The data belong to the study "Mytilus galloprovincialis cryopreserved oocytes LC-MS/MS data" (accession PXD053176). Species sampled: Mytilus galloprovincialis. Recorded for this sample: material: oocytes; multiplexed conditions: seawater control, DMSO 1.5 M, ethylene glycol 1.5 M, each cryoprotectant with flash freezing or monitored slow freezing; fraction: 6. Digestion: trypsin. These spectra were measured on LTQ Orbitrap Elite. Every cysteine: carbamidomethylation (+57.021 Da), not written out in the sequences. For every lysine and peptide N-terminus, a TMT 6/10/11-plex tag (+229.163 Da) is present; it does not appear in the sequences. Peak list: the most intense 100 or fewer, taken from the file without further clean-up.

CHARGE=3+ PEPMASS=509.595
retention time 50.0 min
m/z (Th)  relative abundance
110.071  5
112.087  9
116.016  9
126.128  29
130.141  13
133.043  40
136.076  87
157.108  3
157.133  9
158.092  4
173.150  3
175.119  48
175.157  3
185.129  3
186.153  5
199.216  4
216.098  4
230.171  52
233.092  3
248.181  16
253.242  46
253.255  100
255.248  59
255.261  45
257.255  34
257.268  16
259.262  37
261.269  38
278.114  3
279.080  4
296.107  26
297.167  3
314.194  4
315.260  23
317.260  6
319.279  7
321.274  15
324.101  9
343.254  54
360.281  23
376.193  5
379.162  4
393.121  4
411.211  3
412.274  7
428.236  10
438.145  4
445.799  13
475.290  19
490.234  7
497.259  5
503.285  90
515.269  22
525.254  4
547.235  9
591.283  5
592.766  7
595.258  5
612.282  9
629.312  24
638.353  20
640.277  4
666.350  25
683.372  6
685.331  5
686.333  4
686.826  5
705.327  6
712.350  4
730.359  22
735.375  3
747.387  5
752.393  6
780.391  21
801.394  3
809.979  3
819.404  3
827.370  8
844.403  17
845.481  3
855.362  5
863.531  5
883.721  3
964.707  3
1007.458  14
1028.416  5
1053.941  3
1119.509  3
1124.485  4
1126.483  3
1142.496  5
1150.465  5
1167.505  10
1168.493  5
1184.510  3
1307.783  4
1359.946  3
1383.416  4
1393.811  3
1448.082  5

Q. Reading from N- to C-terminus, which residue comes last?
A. The residue is arginine (R).

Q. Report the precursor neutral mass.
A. The neutral mass is 1525.763 Da, from (m/z − 1.00728) × 3.

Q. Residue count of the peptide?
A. 10 residues long.

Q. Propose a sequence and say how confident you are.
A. {"LCYNTNSNRR": "99%"}

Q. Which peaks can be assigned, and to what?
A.
112.087: Imm-R-NH3
126.128: reporter
130.141: reporter
133.043: Imm-C(cam)
136.076: Imm-Y
157.108: y1-H2O
158.092: y1-NH3
175.119: y1
230.171: cleaved tag
314.194: y2-NH3
315.260: a1
343.254: b1
379.162: internal YNT
428.236: y3-NH3
438.145: internal CYN
475.290: a2
503.285: b2
515.269: y4-NH3
592.766: y9^2+
629.312: y5-NH3
638.353: a3
666.350: b3
730.359: y6-NH3
747.387: y6
752.393: a4
780.391: b4
844.403: y7-NH3
1007.458: y8-NH3
1167.505: y9-NH3

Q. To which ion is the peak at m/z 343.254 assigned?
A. The identity of the m/z 343.254 peak is b1: the first residue (L), charge 1+.

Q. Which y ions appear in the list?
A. y1, y6 and y9.

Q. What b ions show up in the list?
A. b1, b2, b3 and b4.